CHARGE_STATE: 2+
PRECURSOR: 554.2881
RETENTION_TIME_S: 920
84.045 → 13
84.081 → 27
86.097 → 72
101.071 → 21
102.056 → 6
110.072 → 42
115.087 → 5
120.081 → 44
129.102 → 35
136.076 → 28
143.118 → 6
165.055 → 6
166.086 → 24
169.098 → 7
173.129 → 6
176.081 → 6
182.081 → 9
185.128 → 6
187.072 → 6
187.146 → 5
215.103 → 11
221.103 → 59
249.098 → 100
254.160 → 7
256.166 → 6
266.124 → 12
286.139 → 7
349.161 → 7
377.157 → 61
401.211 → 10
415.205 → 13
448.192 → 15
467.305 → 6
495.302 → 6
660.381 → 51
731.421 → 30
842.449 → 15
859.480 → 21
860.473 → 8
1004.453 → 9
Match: [-17.0265]-QHQAPRQLF (confidence 99%)
Chemical formula: C50H74N16O13
Calculated mass: 1106.5621 Da
Precursor mass error: -0.4 ppm
Bonds covered: 5 of 8
Protein match: pre-mRNA 3' end processing protein WDR33 (WDR33, Q9C0J8)
Residues: 18-26
Taxon: Homo sapiens
Precursor neutral mass: 1106.562 Da
Order not fixed by the main ion series: Q1-H2, P5-Q7
Fragment ions:
b2 249.10
imm L/I 86.10
b3 377.16
a2 221.10
y5 660.38
imm F 120.08
imm H 110.07
y6 731.42
y1 166.09
y7 859.48
imm Q 101.07
y7-NH3 842.45
b4 448.19
a1 84.05
b7++ 415.21
HQ internal 266.12
PR internal 254.16
a3 349.16
AP internal 169.10
PRQL internal 495.30

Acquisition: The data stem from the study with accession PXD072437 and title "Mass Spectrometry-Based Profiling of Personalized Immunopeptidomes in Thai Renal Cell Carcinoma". Sample organism: Homo sapiens. Recorded for this sample: material: kidney tumour tissue; clinical group: renal cell carcinoma; extract: HLA class I immunopeptides (W6/32 immunoprecipitation); fraction: 2. Take into account that no protease digestion was applied to these peptides. The instrument used was Q Exactive HF.